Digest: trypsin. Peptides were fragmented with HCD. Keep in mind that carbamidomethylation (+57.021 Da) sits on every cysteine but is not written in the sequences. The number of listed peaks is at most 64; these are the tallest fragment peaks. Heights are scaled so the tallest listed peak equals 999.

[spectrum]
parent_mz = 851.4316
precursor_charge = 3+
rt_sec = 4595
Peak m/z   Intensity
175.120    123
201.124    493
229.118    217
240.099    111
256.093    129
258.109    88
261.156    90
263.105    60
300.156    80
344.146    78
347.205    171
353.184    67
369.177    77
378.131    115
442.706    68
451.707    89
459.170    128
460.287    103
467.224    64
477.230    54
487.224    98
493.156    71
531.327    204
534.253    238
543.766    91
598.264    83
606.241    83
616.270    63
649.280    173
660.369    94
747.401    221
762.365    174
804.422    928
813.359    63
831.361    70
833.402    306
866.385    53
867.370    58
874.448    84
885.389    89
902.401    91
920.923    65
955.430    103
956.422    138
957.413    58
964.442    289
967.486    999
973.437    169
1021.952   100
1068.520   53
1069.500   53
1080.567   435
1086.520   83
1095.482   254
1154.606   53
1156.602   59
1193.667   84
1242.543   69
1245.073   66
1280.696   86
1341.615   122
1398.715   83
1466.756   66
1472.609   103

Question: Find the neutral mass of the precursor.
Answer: 2551.273 Da, the result of (m/z minus 1.00728) times 3.

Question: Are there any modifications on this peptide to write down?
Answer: Negative.

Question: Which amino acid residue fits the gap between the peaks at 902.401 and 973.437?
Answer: A difference of 71.036 is observed; it matches alanine (A), residue mass 71.037.

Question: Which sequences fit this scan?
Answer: EQLNMNTAAIDASLIYGSEAITAR - 0.99

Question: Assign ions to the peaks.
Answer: y1 175.120; y3 347.205; y4 460.287; y5 531.327; y6 660.369; y7 747.401; y8 804.422; y9 967.486; y10 1080.567; y11 1193.667; y12 1280.696; y14 1466.756; b2 258.109; b5 616.270; b7 831.361; b8 902.401; b9 973.437; b10 1086.520; b2-H2O 240.099; b3-H2O 353.184; b4-H2O 467.224; b5-H2O 598.264; b7-H2O 813.359; b8-NH3 885.389; b9-H2O 955.430; b9-NH3 956.422; b10-H2O 1068.520; b10-NH3 1069.500; b13-H2O 1341.615; SL internal 201.124; AID internal 300.156
Another precursor seems to contribute: DIDDFMMALDGSENK, 2+, precursor 850.86. Ions: b2 229.118; y2 261.156; b3 344.146; b4 459.170; y4 477.230; y5 534.253; b5 606.241; y6 649.280; y7 762.365; y8 833.402; y9 964.442; y10 1095.482; y11 1242.543; y13 1472.609